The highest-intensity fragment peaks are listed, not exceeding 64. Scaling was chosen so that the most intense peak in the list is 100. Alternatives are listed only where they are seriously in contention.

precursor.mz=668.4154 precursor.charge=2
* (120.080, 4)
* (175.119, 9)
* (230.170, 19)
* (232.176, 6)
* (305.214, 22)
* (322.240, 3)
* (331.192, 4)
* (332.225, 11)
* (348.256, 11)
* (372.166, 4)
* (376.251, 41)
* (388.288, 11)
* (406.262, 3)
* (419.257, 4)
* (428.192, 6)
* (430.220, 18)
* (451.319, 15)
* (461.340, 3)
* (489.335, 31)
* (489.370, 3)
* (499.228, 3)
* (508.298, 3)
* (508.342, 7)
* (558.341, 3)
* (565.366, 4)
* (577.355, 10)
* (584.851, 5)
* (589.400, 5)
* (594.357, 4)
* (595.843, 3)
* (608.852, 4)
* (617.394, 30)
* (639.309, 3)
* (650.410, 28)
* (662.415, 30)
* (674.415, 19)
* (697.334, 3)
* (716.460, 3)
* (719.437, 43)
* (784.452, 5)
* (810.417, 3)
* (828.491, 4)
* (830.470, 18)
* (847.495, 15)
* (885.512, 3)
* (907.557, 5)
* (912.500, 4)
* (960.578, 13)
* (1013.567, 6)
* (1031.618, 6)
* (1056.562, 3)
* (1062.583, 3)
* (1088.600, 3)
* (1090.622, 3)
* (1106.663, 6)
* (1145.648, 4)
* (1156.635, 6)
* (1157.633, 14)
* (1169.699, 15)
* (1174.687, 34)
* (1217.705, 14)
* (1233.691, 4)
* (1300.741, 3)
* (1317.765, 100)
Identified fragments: 451.32 = y1, 508.34 = y2, 565.37 = y3, 662.42 = y4, 719.44 = y5, 847.50 = y6, 960.58 = y7, 376.25 = b1, 489.34 = b2, 617.39 = b3, 674.42 = b4, 828.49 = b6, 885.51 = b7, 830.47 = y6-NH3, 348.26 = a1, 461.34 = a2, 589.40 = a3, 305.21 = intact tag
Peptide candidates:
1. [+304.2071]-AIQGPGGK[+304.2071] 0.99
Precursor error: -0.4 ppm | Share of listed intensity explained: 43% | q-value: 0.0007 | Specificity: one end was not made by the enzyme | Residues the ladder does not order: none

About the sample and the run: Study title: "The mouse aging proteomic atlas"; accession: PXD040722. Source organism: Mus musculus. Conditions of this sample: strain: C57BL/6J; genotype: wild type; mixed in run: ages 6, 15, 24 and 30 months. Digested with trypsin. The spectra were recorded on Orbitrap Fusion Lumos.